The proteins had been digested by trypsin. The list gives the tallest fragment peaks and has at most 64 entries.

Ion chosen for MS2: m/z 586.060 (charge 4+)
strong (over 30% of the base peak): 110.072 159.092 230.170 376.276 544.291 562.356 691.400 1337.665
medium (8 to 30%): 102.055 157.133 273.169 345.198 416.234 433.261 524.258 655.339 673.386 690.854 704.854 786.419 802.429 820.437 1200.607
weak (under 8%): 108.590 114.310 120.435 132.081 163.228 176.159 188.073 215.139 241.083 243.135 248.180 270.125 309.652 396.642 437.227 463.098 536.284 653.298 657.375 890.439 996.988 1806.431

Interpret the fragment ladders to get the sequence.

The precursor appears at m/z 586.060 with charge 4+; its neutral mass is 2340.211 Da.

Reading from the C-terminal end, the y series starts at water plus a proton (19.018):
y1 376.276: +357.258 = K(+229.16)
y2 562.356: +186.080 = W
y3 691.400: +129.044 = E
y4 820.437: +129.037 = E
Subtract the last y ion from the whole peptide (MH+): 1520.78 = an unread stretch

Take a proton (1.007) as the start and read the b series from the N-terminus:
b1 345.198: +344.191 = D with the terminal +229.16
b2 416.234: +71.036 = A
b3 544.291: +128.057 = Q
b4 657.375: +113.084 = L/I
b5 786.419: +129.044 = E
b? 1200.607: +414.188 = an unread stretch
b? 1337.665: +137.058 = H

The complement of y 820.437 lies 184.12 from b 1337.665: a gap that could be A + L/I

Together the steps give [TMT6plex]-DAQLE<gap 414.188>H<gap 184.12>EEWK[TMT6plex], with each open stretch written as its mass. L stands for leucine or isoleucine, which have the same mass.

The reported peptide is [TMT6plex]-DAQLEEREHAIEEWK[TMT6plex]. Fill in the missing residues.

- ERE: calculated 414.186, observed 414.188
- AI: calculated 184.121, observed 184.12
Peptide mass: 2340.212 Da (calculated).

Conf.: 99%
Fragment assignments: 376.276: y1, 562.356: y2, 691.400: y3, 820.437: y4, 345.198: b1, 416.234: b2, 544.291: b3, 657.375: b4, 786.419: b5, 536.284: b7^2+, 1200.607: b8, 1337.665: b9, 704.854: b10^2+, 890.439: b13^2+, 273.169: y2-NH3^2+, 673.386: y3-H2O, 802.429: y4-H2O, 215.139: LE-CO internal, 243.135: LE internal, 102.055: immonium E, 110.072: immonium H, 159.092: immonium W, 230.170: whole tag